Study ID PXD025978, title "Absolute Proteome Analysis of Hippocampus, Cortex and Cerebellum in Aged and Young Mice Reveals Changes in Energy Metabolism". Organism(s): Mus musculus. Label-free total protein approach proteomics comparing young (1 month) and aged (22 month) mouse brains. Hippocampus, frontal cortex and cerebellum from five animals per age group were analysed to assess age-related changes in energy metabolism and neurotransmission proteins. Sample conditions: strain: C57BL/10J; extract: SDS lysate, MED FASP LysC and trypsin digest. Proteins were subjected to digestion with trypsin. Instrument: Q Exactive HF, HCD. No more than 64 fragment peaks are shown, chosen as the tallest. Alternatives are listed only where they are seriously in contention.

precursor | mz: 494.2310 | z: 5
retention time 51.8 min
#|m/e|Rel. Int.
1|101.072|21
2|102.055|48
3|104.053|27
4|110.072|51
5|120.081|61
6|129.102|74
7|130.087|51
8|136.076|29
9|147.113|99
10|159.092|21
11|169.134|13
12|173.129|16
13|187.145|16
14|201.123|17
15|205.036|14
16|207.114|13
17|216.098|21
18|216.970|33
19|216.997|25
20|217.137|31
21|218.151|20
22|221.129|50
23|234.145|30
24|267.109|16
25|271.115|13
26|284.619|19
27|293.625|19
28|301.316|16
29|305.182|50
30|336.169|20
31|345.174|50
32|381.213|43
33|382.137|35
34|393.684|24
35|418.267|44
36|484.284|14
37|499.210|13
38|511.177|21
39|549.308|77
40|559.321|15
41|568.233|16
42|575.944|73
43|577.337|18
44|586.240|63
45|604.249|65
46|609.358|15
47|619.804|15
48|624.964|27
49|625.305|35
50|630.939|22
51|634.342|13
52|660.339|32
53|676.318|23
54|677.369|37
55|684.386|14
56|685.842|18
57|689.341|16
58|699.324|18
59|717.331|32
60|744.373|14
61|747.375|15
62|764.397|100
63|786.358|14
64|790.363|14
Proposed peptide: HEDESEAWLHRQNEEPVFSK
Conf.: fairly confident
Close rivals: nothing close
Modified residues: none | Elemental formula: C107H155N31O37 | Calculated mass: 2466.1200 Da | Explained intensity: 35% | Cleavages seen: 8 of 19 | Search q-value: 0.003 | Measured neutral mass: 2466.119 Da | Stretches of unproven order: H1-E2, S5-L9, H10-E15, P16-V17
Peak assignments:
  101.072 imm Q
  102.055 imm E
  110.072 imm H
  120.081 imm F
  129.102 y1-H2O
  130.087 y1-NH3
  147.113 y1
  159.092 imm W
  234.145 y2
  267.109 b2
  345.174 y6-NH3++
  381.213 y3
  382.137 b3
  511.177 b4
  559.321 y5-H2O
  577.337 y5
  630.939 b15+++
  685.842 y11++